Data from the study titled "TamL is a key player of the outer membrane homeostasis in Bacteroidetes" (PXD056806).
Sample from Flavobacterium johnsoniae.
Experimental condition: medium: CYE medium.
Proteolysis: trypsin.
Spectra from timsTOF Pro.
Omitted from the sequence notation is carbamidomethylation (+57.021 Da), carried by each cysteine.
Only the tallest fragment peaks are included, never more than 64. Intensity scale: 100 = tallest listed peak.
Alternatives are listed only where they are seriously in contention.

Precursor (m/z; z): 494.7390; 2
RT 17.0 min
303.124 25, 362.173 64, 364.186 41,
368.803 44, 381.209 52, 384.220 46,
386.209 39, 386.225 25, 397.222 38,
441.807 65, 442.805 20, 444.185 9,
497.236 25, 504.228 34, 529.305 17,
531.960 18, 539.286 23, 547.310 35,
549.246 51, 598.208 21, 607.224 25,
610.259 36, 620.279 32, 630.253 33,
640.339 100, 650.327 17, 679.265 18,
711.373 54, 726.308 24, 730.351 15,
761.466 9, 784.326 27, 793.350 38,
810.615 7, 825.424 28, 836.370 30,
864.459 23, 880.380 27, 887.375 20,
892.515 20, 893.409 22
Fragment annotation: 640.339 [y6+] | 711.373 [y7+] | 381.209 [y3+] | 364.186 [y3-NH3+] | 825.424 [y8+] | 539.286 [y5+]
Top hit: YNATASSFK 0.99
Modifications: none; Elemental formula: C44H65N11O15; Theoretical neutral mass: 987.4662 Da; Bonds covered: 5 of 8; Stretches of unproven order: A5-S6, S7-K9